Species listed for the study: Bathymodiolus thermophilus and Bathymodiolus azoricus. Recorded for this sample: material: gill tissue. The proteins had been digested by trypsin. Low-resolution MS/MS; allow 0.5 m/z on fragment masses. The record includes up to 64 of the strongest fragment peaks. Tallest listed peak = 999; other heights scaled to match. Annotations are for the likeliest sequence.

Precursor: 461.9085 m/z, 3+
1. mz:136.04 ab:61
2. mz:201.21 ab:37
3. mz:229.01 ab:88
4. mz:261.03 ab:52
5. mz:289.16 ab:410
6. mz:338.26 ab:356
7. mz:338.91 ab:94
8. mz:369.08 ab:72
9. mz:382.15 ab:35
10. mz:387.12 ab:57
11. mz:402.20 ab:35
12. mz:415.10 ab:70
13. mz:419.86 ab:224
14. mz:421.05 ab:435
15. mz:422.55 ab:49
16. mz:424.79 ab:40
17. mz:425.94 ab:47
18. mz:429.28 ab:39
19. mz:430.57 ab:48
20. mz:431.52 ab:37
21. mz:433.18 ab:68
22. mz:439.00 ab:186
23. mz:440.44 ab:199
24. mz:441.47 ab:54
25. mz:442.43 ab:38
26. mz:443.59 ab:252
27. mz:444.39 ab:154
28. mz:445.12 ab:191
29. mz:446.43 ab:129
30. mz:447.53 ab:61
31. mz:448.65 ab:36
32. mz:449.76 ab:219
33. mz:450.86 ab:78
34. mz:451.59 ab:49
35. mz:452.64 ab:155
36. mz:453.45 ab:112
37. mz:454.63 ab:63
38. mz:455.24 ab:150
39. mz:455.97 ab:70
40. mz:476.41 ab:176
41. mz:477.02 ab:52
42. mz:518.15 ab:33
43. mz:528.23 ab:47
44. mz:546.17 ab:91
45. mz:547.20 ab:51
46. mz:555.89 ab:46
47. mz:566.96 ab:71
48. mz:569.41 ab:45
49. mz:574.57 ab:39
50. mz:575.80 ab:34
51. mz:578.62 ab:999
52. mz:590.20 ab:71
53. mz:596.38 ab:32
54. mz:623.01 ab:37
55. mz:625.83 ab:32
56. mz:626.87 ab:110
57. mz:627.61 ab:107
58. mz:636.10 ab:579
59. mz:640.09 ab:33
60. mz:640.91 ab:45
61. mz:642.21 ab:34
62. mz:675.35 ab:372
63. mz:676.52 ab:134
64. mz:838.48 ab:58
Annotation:
y5 675.35
y5 2+ 338.26
y6 +Y 838.48
y6 2+ 419.86
y7 2+ +L 476.41
y9 2+ +GF 578.62
y10 2+ +D 636.10
b2 +ID 229.01
b4 +GF 433.18
b5 +L 546.17
y10-H2O 2+ 626.87
imm(Y) 136.04
y5 iso1 676.52
Best hit: IDGFLYPFHFK 0.99
Formula: C71H94N14O15; Calculated monoisotopic mass: 1382.7023 Da; Mass error: +1.0 ppm; Matched intensity: 42%; Bonds covered: 5 of 10; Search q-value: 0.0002; Measured neutral mass: 1382.704 Da